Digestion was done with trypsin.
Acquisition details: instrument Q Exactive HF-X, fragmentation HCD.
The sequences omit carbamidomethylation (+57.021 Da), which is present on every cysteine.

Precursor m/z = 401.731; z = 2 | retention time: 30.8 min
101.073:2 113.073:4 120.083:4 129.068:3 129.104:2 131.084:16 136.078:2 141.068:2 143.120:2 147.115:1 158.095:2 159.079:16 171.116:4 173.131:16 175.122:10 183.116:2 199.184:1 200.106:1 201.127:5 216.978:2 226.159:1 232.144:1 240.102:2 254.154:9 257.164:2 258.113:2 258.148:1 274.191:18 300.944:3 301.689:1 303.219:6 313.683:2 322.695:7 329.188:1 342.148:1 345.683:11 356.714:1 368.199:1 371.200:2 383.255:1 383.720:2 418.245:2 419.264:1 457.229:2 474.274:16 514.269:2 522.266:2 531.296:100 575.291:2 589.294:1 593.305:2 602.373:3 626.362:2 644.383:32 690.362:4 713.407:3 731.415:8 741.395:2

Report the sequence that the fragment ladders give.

The 2+ precursor at m/z 401.731 corresponds to a neutral mass of 801.447 Da.

From a start of water plus a proton (19.018), the y ions read from the C-terminal end:
y1 175.122: +156.104 = R
y2 274.191: +99.069 = V
y4 474.274: +200.083 = perhaps A + E (order unknown)
y5 531.296: +57.022 = G
y6 644.383: +113.087 = L/I
y7 731.415: +87.032 = S
Difference between MH+ and the last y ion: 71.04 = A

In the b series, reading runs from the N-terminus and begins at a proton (1.007):
b2 159.079: +158.072 = perhaps A + S, or G + T (order unknown)
b4 329.188: +170.109 = perhaps A + V, or G + L/I (order unknown)

From these steps alone: ASLG[gap 200.083]VR. L stands for leucine or isoleucine, which have the same mass.

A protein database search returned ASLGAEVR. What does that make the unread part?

200.083 = AE (calculated 200.080)
Its calculated mass is 801.434 Da, and the precursor gives 801.447.

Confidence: very strong, 99%
Assigned peaks:
  531.296 y5
  644.383 y6
  274.191 y2
  173.131 int(SL-CO)
  474.274 y4
  131.084 a2
  159.079 b2
  175.122 y1
  254.154 b3-H2O
  731.415 y7
  322.695 y6²⁺
  201.127 int(SL)
  171.116 int(LG)
  129.068 int(GA)
  713.407 y7-H2O
  101.073 int(GA-CO)
  257.164 y2-NH3
  141.068 b2-H2O
  183.116 int(SL-H2O)
  514.269 y5-NH3
  143.120 int(LG-CO)
  158.095 y1-NH3
  258.113 int(GAE)
  240.102 int(GAE-H2O)
  371.200 int(LGAE)
  258.148 int(SLG)
  329.188 b4